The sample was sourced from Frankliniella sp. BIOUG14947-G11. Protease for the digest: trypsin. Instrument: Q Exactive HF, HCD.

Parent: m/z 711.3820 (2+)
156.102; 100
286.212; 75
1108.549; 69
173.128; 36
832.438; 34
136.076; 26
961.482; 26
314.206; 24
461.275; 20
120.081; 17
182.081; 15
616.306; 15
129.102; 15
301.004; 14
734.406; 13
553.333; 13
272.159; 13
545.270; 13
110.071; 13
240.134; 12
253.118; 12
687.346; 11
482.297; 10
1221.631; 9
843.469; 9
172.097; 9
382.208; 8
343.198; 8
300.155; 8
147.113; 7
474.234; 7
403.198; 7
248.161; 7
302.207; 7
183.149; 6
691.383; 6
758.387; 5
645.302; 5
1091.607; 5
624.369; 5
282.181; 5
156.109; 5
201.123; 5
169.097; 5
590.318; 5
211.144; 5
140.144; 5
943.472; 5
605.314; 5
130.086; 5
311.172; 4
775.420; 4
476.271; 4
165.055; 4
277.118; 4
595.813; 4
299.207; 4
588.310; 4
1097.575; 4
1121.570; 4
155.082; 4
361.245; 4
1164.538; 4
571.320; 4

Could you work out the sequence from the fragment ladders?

The neutral mass of the precursor (m/z 711.3820, 2+) is 1420.749 Da.

y series, C-terminal residue first, counted from water plus a proton (19.018):
y1 147.113: +128.095 = K
y2 248.161: +101.048 = T
y3 361.245: +113.084 = L/I
y4 476.271: +115.026 = D
y5 605.314: +129.043 = E
y7 775.420: +170.106 = possibly A + V, or G + L/I (order not shown)
y8 832.438: +57.018 = G
y9 961.482: +129.044 = E
y10 1108.549: +147.067 = F
y11 1221.631: +113.082 = L/I
From the end of the y ladder to the whole peptide (MH+): 200.13 = possibly L/I + S, or T + V (order not shown)

b fragments, read from the N-terminus, starting with one proton (1.007):
b? 314.206: +313.199 = residues left unassigned
b? 461.275: +147.069 = F
b? 590.318: +129.043 = E

Combined: {200.13}LFEG{170.106}EDLTK. These steps give only the mass of each gap. Mass does not tell L from I, so L stands for either.

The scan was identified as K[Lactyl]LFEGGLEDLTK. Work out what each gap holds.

- K[Lactyl]: calculated 200.116, observed 200.13
- GL: calculated 170.106, observed 170.106
Calculated mass 1420.745 Da; observed 1420.749 Da.

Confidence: fairly high, 90%
Ions assigned: y1 147.113; y2 248.161; y3 361.245; y4 476.271; y5 605.314; y7 775.420; y8 832.438; y9 961.482; y10 1108.549; y11 1221.631; b2 314.206; b3 461.275; b4 590.318; y1-H2O 129.102; y1-NH3 130.086; y7-NH3 758.387; y9-H2O 943.472; a1 173.128; a2 286.212; internal FE 277.118; internal GLE 300.155; F immonium 120.081